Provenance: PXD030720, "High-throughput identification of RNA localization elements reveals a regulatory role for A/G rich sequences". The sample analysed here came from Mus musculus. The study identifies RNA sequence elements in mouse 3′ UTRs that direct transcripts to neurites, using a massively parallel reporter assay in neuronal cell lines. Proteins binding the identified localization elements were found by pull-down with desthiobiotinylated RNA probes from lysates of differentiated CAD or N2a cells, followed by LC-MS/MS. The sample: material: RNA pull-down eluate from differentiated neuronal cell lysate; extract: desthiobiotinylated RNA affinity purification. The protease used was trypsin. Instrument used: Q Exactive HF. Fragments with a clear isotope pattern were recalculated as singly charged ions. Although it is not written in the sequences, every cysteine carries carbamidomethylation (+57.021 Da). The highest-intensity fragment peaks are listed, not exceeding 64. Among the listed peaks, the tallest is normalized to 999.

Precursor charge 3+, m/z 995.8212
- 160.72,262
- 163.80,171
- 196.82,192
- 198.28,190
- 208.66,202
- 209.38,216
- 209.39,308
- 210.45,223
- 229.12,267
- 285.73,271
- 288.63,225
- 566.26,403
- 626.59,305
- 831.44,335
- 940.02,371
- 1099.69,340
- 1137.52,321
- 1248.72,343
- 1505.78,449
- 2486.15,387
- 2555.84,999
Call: QLSQQLNGLVSESTSYINGEGLTSSNMK (0.60)
Peak labels: y(5) 566.26; y(11) 1137.52